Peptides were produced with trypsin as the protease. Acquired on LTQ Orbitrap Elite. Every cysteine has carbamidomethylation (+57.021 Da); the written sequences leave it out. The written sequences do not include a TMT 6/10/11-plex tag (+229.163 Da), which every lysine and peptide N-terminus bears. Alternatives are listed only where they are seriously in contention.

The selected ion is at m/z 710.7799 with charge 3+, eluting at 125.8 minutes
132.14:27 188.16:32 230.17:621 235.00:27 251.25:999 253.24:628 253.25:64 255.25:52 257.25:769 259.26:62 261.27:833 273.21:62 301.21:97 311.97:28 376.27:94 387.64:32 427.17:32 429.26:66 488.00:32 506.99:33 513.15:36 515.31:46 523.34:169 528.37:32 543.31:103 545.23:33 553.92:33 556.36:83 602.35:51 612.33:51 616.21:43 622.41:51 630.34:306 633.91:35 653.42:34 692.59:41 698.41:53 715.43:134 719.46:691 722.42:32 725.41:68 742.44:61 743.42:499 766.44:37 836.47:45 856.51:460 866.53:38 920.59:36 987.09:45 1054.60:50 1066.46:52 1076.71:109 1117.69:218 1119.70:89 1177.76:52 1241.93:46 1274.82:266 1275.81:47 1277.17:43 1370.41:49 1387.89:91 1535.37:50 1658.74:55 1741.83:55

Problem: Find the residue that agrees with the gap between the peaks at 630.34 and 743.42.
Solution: Gap: 113.08 | Match: leucine or isoleucine (L/I) | Residue mass: 113.08

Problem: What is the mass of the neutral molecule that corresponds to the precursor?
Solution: That works out to 2129.318 Da: (m/z − 1.00728) × 3.

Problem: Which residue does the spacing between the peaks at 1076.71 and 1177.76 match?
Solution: Taking the difference yields 101.05, in agreement with threonine (T), residue mass 101.05.

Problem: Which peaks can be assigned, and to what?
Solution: 719.46 = y4, 230.17 = tag ion, 743.42 = b5, 856.51 = b6, 630.34 = b4, 1274.82 = y7, 523.34 = y2, 715.43 = a5, 1076.71 = y5, 543.31 = b3, 301.21 = b1, 376.27 = y1, 1387.89 = y8, 556.36 = int. PTK, 725.41 = b5-H2O, 429.26 = b2, 273.21 = a1, 1177.76 = y6, 602.35 = a4, 622.41 = y3, 612.33 = b4-H2O, 1054.60 = b8, 515.31 = a3, 653.42 = int. PTKP

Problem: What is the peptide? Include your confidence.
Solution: {"AQNSILPTKPVFK": "99%"}

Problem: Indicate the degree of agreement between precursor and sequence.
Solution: The theoretical value, m/z 710.7800, yields a relative error of -0.1 ppm.

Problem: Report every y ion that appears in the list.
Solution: y1, y2, y3, y4, y5, y6, y7 and y8.